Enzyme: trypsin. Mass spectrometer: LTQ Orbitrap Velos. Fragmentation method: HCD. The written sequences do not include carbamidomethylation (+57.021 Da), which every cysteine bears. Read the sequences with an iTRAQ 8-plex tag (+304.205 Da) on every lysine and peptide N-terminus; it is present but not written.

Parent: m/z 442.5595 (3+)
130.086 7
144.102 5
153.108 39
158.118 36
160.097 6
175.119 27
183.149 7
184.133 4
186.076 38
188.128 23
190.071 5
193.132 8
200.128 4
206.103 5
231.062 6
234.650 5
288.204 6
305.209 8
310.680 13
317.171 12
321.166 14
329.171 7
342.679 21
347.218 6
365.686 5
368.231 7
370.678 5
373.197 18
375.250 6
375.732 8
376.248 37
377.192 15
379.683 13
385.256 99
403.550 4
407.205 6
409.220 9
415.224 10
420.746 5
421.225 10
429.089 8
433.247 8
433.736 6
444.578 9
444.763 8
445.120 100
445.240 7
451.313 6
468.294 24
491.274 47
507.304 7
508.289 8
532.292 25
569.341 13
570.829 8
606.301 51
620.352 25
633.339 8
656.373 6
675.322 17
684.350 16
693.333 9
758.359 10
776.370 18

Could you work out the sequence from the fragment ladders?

With a charge of 3+, the precursor at m/z 442.5595 amounts to 1324.657 Da as a neutral molecule.

y series (read from the C-terminus; start 19.018, water plus a proton):
y1 175.119: +156.101 = R
y2 288.204: +113.085 = L/I
y3 385.256: +97.052 = P
y4 532.292: +147.036 = M(+15.99)
y5 633.339: +101.047 = T
The whole peptide (MH+) lies 692.32 above the last y ion, matching a stretch of undetermined residues

b series, N-terminal end first, starting from the mass of a proton (1.007):
b1 376.248: +375.241 = A with the terminal +304.21
b2 491.274: +115.026 = D
b3 606.301: +115.027 = D
b4 693.333: +87.032 = S

Calculated mass 1324.660 Da; matched peptide ADDSTM(+15.99)PIR. Note that the steps do not separate L from I.

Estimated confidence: 0.99
Assigned peaks: 175.119 [y(1)] | 193.132 [y(3)²⁺] | 288.204 [y(2)] | 305.209 [intact tag] | 317.171 [y(5)²⁺] | 368.231 [y(3)-NH3] | 376.248 [b(1)] | 385.256 [y(3)] | 421.225 [precursor-CH4SO³⁺] | 468.294 [y(4)-CH4SO] | 491.274 [b(2)] | 532.292 [y(4)] | 569.341 [y(5)-CH4SO] | 606.301 [b(3)] | 633.339 [y(5)] | 656.373 [y(6)-CH4SO] | 675.322 [b(4)-H2O] | 693.333 [b(4)] | 776.370 [b(5)-H2O]